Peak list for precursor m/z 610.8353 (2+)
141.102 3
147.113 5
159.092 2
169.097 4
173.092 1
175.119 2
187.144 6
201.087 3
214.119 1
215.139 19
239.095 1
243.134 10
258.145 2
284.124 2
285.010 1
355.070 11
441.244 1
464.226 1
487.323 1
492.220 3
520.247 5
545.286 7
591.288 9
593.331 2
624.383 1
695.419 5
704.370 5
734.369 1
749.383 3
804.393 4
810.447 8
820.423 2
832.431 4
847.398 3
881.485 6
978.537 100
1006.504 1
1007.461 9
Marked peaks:
147.113  y1+
487.323  y4+
624.383  y5+
695.419  y6+
810.447  y7+
881.485  y8+
441.244  y8++
978.537  y9+
243.134  b2+
258.145  y2-NH3+
545.286  y10-H2O++
215.139  a2+
141.102  internal PA-CO
169.097  internal PA
284.124  internal PAD
492.220  internal PADAH
591.288  internal PADAHV
Match: IEPADAHVLQK
Certainty: secure, 99%
Error: -0.0 ppm; Share of listed intensity explained: 73%; Protein: N-alpha-acetyltransferase 50 (Naa50, Q6PGB6); Protein positions: 142-152; Organism: Mus musculus; Observed mass: 1219.656 Da; Order not shown by the fragments: I1-E2, V8-Q10

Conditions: Sampled organism(s): Mus musculus. Experimental condition: material: RNA pull-down eluate from differentiated neuronal cell lysate; extract: desthiobiotinylated RNA affinity purification. The peptides come from proteins digested with trypsin. Source instrument: Q Exactive HF. Where isotope peaks gave a fragment's charge, it was converted to its singly charged m/z.